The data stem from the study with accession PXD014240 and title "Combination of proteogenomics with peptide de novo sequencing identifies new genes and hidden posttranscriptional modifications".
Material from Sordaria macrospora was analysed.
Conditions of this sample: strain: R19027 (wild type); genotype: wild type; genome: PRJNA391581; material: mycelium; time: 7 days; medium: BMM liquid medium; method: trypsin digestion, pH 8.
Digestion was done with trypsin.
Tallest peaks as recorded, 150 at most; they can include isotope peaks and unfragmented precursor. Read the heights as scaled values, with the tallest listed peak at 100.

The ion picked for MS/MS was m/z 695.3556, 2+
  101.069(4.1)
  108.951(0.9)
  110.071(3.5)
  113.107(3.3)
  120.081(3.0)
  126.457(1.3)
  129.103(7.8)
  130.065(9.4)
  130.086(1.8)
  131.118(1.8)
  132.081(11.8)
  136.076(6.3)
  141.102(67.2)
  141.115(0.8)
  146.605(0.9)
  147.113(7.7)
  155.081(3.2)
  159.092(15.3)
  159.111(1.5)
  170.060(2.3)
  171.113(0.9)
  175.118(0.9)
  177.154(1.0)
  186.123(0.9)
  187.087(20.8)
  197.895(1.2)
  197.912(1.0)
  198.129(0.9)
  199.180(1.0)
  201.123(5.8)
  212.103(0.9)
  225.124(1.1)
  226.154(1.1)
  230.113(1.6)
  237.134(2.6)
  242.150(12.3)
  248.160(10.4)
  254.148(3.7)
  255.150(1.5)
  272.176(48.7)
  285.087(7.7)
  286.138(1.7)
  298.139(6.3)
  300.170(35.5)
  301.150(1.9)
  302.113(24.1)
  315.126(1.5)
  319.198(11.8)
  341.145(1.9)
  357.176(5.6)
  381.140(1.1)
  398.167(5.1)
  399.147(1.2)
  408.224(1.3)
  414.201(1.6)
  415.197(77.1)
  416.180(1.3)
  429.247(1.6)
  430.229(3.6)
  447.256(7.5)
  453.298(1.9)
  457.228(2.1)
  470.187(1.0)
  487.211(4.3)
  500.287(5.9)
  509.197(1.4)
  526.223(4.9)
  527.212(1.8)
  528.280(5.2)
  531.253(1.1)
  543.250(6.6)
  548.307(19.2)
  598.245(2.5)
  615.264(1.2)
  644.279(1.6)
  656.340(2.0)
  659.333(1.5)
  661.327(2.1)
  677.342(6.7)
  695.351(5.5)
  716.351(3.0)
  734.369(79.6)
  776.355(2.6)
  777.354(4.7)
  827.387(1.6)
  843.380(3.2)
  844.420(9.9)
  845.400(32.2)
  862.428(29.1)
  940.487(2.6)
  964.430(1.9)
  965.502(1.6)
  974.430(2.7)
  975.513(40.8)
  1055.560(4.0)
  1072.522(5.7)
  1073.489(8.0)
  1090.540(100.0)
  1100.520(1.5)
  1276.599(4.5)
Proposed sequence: LWDLQGETQATK, very strong
Modified residues: none | Theoretical neutral mass: 1388.6936 Da | Precursor mass error: +2.2 ppm | Intensity explained: 71% | Cleavages seen: 10 of 11 | Protein match: Transcription factor spt8 beta-propeller domain-containing protein (SMACR_00178, A0A8S9A6I4) | Residues: 631-642 | Protein's organism: Sordaria macrospora | Precursor neutral mass: 1388.697 Da
Labelled peaks: Imm-Q = 101.069, y1-H2O = 129.103, y1-NH3 = 130.086, y1 = 147.113, Imm-W = 159.092, internal-TQ-H2O = 212.103, internal-TQ = 230.113, internal-LQ = 242.150, y2 = 248.160, a2 = 272.176, b2 = 300.170, internal-TQA = 301.150, internal-WD = 302.113, y3 = 319.198, internal-DLQ = 357.176, internal-DLQG = 414.201, b3 = 415.197, internal-QGET = 416.180, y4-H2O = 429.247, y4-NH3 = 430.229, y4 = 447.256, a4 = 500.287, b4 = 528.280, y5 = 548.307, b5 = 656.340, y6-H2O = 659.333, y6 = 677.342, parent^2 = 695.351, y7-H2O = 716.351, y7 = 734.369, y8-H2O = 844.420, y8-NH3 = 845.400, y8 = 862.428, y9 = 975.513, y10-H2O = 1072.522, y10 = 1090.540